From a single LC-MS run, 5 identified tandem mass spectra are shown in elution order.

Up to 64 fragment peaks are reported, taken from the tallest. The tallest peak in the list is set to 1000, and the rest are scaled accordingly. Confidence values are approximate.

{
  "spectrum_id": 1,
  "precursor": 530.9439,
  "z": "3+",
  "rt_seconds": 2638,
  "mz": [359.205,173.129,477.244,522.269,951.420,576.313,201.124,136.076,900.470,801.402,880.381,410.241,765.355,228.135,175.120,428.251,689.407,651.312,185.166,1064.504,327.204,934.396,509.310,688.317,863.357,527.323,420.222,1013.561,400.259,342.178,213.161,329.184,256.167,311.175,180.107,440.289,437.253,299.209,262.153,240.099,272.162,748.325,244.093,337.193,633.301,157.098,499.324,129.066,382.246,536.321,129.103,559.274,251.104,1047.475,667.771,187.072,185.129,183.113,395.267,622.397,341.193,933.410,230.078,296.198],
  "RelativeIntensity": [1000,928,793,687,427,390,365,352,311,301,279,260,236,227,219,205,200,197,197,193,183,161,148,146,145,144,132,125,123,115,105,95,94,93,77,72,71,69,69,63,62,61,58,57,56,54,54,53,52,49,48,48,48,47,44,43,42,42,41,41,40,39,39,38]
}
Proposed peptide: SLAGVVIADNEYPSR
Certainty: almost certain, 99%
Modifications: none
Formula: C69H111N19O24
Precursor error: +3.1 ppm
Explained intensity: 73%
Protein: Synaptobrevin homolog YKT6 (YKT6, O15498)
Measured neutral mass: 1589.810 Da
Order taken from the database: S1-L2
Identified fragments: 129.07 [int(AG)], 129.10 [int(GV-CO)], 136.08 [immonium Y], 157.10 [int(GV)], 173.13 [a2], 175.12 [y1], 180.11 [y3++], 183.11 [b2-H2O], 185.13 [int(LA)], 185.17 [int(VI-CO)], 187.07 [int(AD)], 201.12 [b2], 213.16 [int(VI)], 228.14 [int(AGV)], 230.08 [int(DN)], 244.09 [int(NE)], 256.17 [int(GVV)], 262.15 [y2], 272.16 [b3], 311.18 [b4-H2O], 327.20 [int(AGVV)], 329.18 [b4], 341.19 [y3-H2O], 342.18 [y3-NH3], 359.21 [y3], 400.26 [a5], 410.24 [b5-H2O], 428.25 [b5], 499.32 [a6], 509.31 [b6-H2O], 522.27 [y4], 527.32 [b6], 622.40 [b7-H2O], 633.30 [y5-H2O], 651.31 [y5], 748.33 [y6-NH3], 765.36 [y6], 863.36 [y7-NH3], 880.38 [y7], 933.41 [y8-H2O], 934.40 [y8-NH3], 951.42 [y8], 1047.48 [y9-NH3], 1064.50 [y9]

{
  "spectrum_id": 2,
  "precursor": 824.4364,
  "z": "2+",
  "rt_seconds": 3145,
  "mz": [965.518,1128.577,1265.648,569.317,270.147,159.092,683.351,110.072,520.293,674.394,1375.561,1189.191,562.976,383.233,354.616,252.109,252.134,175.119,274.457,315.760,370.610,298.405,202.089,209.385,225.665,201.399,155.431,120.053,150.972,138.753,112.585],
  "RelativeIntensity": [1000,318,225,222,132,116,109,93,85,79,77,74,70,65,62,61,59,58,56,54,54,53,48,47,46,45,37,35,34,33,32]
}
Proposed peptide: PATIHYPALDGHLSR
Certainty: highly likely, 90%
Modifications: none
Formula: C74H114N22O21
Precursor error: +3.2 ppm
Explained intensity: 68%
Protein: Synaptobrevin homolog YKT6 (YKT6, O15498)
Measured neutral mass: 1646.858 Da
Order taken from the database: P1-T3, P7-D10, G11-S14
Identified fragments: 110.07 [immonium H], 175.12 [y1], 252.13 [b3-H2O], 270.15 [b3], 383.23 [b4], 520.29 [b5], 569.32 [y5], 683.35 [b6], 965.52 [y9], 1128.58 [y10], 1265.65 [y11]

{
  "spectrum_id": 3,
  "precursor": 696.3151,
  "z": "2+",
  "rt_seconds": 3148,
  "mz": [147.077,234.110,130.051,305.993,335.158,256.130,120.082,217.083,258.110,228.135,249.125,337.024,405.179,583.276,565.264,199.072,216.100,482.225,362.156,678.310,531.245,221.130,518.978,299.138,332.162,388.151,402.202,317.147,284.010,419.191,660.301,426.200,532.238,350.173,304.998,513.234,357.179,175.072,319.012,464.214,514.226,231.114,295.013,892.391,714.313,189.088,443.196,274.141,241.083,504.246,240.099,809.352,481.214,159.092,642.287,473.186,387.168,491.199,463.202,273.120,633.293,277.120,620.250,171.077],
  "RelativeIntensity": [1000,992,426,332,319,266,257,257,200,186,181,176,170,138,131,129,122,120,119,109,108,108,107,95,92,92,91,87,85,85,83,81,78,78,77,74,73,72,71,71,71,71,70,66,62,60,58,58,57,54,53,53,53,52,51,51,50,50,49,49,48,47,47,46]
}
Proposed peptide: SSVQEFMTFTSQ
Certainty: almost certain, 99%
Modifications: none
Formula: C60H90N14O22S
Precursor error: +5.9 ppm
Explained intensity: 75%
Protein: Synaptobrevin homolog YKT6 (YKT6, O15498)
Measured neutral mass: 1390.616 Da
Order taken from the database: none
Identified fragments: 120.08 [immonium F], 130.05 [y1-NH3], 147.08 [y1], 171.08 [int(TS-H2O)], 175.07 [b2], 189.09 [int(TS)], 216.10 [y2-H2O], 217.08 [y2-NH3], 221.13 [int(TF-CO)], 228.14 [int(VQ)], 231.11 [int(TF-H2O)], 234.11 [y2], 240.10 [int(QE-H2O)], 249.13 [int(TF)], 256.13 [b3-H2O], 258.11 [int(QE)], 274.14 [b3], 277.12 [int(EF)], 317.15 [y3-H2O], 332.16 [int(TFT-H2O)], 335.16 [y3], 350.17 [int(TFT)], 357.18 [int(VQE)], 387.17 [int(QEF-H2O)], 402.20 [b4], 405.18 [int(QEF)], 464.21 [y4-H2O], 481.21 [int(MTFT)], 482.23 [y4], 504.25 [int(VQEF)], 513.23 [b5-H2O], 531.25 [b5], 565.26 [y5-H2O], 583.28 [y5], 660.30 [b6-H2O], 678.31 [b6], 714.31 [y6], 809.35 [b7], 892.39 [b8-H2O]

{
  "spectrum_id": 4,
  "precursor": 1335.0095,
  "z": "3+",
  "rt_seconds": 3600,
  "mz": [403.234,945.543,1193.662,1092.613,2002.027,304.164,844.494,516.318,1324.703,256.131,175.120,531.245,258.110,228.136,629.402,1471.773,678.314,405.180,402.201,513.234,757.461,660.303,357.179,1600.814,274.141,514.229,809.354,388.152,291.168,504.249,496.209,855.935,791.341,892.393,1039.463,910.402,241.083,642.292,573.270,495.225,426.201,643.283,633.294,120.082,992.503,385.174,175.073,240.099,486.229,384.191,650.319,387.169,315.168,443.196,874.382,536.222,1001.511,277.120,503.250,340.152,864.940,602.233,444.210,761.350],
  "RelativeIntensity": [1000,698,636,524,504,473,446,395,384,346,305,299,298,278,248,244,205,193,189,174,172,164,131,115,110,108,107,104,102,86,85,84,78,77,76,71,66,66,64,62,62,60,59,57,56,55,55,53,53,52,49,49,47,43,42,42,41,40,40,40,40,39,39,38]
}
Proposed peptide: (+42.01)-VLLKAAYDVSSFSFFQRSSVQEFMTFTSQLIVER
Certainty: highly likely, 85%
Modifications: acetylation on the N-terminus
Formula: C184H280N44O54S
Precursor error: -4.3 ppm
Explained intensity: 77%
Protein: Synaptobrevin homolog YKT6 (YKT6, O15498)
Measured neutral mass: 4002.007 Da
Order taken from the database: V1-R17, S18-V20
Identified fragments: 120.08 [immonium F], 175.07 [int(SS)], 175.12 [y1], 228.14 [int(VQ)], 240.10 [int(QE-H2O)], 256.13 [int(VSS-H2O)], 258.11 [int(QE)], 274.14 [int(VSS)], 277.12 [int(EF)], 304.16 [y2], 315.17 [int(SVQ)], 357.18 [int(VQE)], 387.17 [int(QEF-H2O)], 402.20 [int(SSVQ)], 403.23 [y3], 405.18 [int(QEF)], 444.21 [int(SVQE)], 504.25 [int(VQEF)], 516.32 [y4], 536.22 [int(QEFM)], 629.40 [y5], 757.46 [y6], 844.49 [y7], 855.94 [y14-H2O++], 864.94 [y14++], 945.54 [y8], 992.50 [y17-H2O++], 1001.51 [y17++], 1092.61 [y9], 1193.66 [y10], 1324.70 [y11], 1471.77 [y12], 1600.81 [y13], 2002.03 [precursor++]

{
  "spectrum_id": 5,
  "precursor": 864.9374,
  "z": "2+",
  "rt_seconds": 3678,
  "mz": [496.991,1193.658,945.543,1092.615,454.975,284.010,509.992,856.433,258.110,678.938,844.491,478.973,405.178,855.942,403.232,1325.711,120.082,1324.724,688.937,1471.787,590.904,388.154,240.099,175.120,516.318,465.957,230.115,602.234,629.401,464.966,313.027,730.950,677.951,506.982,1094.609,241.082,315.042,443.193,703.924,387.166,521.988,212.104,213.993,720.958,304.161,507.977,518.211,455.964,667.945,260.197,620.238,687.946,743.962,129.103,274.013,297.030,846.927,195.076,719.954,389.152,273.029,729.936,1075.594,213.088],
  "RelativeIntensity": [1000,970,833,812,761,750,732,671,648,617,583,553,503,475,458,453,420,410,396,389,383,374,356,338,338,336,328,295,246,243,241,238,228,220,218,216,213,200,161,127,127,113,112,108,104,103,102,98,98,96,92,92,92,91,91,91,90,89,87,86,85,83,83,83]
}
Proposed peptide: QEFMTFTSQLIVER
Certainty: almost certain, 99%
Modifications: none
Formula: C77H121N19O24S
Precursor error: +2.9 ppm
Explained intensity: 47%
Protein: Synaptobrevin homolog YKT6 (YKT6, O15498)
Measured neutral mass: 1727.860 Da
Order taken from the database: Q1-E2, S8-Q9
Identified fragments: 120.08 [immonium F], 175.12 [y1], 230.12 [a2], 240.10 [b2-H2O], 241.08 [b2-NH3], 258.11 [b2], 304.16 [y2], 387.17 [b3-H2O], 388.15 [b3-NH3], 403.23 [y3], 405.18 [b3], 516.32 [y4], 518.21 [b4-H2O], 620.24 [b5-NH3], 629.40 [y5], 844.49 [y7], 855.94 [precursor-H2O++], 856.43 [precursor-NH3++], 945.54 [y8], 1075.59 [y9-NH3], 1092.62 [y9], 1193.66 [y10], 1471.79 [y12]

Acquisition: Organism: Homo sapiens. The peptide ions were fragmented by HCD.